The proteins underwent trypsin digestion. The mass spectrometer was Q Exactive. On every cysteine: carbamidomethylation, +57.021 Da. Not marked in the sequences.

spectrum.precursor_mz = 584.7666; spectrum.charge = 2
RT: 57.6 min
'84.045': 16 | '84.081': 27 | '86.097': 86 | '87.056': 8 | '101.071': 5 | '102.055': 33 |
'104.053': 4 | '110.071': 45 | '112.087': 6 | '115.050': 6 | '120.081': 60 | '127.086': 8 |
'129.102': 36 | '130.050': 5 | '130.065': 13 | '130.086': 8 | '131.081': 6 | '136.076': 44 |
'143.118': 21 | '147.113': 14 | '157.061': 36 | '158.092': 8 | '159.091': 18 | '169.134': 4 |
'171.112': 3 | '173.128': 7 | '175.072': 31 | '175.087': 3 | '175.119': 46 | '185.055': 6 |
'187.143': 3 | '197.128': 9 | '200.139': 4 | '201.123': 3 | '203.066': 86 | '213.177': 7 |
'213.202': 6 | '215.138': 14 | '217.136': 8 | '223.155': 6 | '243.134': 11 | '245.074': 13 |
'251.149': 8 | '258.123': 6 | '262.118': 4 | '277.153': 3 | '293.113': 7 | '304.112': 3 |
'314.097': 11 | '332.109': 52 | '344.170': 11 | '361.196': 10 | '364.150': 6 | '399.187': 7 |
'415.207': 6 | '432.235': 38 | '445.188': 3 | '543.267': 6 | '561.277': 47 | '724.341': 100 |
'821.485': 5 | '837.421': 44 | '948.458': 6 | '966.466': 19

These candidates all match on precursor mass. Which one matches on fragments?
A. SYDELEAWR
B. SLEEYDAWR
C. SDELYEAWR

Option C. The matched b and y ions number 4 for A, 4 for B and 10 for C.

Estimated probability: 99%
Ion assignments: 84.045 = imm E-H2O | 86.097 = imm L/I | 102.055 = imm E | 112.087 = imm R-NH3 | 136.076 = imm Y | 158.092 = y1-NH3 | 159.091 = imm W | 175.072 = a2 | 175.119 = y1 | 185.055 = b2-H2O | 203.066 = b2 | 215.138 = internal EL-CO | 243.134 = internal EL | 258.123 = internal AW | 277.153 = internal LY | 293.113 = internal YE | 304.112 = a3 | 314.097 = b3-H2O | 332.109 = b3 | 344.170 = y2-NH3 | 361.196 = y2 | 364.150 = internal YEA | 415.207 = y3-NH3 | 432.235 = y3 | 445.188 = b4 | 543.267 = y4-H2O | 561.277 = y4 | 724.341 = y5 | 837.421 = y6 | 948.458 = y7-H2O | 966.466 = y7